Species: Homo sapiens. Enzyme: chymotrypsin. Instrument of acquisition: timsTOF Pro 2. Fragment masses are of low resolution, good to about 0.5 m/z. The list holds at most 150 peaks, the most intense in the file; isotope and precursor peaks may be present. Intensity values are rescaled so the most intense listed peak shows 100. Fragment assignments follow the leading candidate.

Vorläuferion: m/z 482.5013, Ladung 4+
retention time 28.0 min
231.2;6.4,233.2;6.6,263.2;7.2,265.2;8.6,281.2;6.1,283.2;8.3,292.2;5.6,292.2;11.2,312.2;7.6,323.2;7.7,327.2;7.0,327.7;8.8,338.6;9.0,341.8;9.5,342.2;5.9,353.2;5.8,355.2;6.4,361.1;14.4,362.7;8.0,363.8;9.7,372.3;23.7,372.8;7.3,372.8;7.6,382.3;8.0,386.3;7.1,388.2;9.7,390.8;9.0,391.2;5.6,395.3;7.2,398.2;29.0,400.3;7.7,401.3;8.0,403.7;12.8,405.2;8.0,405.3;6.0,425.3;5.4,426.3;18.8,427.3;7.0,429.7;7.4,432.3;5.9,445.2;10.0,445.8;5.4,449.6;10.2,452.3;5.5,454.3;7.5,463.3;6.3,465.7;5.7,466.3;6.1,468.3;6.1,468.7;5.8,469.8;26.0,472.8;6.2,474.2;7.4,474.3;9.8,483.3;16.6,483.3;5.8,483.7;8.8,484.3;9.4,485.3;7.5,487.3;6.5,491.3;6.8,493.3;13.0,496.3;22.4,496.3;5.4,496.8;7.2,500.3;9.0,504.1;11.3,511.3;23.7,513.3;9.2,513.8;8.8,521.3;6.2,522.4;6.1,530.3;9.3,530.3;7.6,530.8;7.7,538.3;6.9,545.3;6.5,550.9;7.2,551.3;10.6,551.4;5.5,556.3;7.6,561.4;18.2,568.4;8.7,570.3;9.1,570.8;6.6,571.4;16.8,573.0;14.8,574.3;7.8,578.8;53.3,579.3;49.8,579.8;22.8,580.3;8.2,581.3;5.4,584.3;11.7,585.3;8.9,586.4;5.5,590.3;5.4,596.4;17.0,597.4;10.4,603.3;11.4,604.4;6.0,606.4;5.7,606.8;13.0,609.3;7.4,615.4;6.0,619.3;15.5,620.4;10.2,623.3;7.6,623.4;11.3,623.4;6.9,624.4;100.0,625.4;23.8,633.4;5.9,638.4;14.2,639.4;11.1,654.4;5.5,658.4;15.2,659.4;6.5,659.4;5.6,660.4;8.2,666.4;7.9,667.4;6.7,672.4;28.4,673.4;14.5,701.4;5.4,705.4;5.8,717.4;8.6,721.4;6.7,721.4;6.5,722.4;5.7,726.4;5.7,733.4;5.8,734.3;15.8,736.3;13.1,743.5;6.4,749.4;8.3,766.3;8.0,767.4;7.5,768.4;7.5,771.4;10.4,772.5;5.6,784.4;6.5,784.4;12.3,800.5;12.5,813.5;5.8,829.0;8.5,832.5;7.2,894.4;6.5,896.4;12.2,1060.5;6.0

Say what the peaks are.
405.2 (y3-H2O) | 493.3 (b5-H2O) | 511.3 (b5) | 530.3 (y8^2+) | 551.3 (y4) | 578.8 (y9^2+) | 624.4 (b6) | 625.4 (b6 iso1) | 638.4 (y5) | 749.4 (y6-H2O) | 766.3 (y12^2+) | 771.4 (b7) | 772.5 (b7 iso1) | 896.4 (y7)

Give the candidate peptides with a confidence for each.
- LGPKDLFPYEESKEKF (0.99)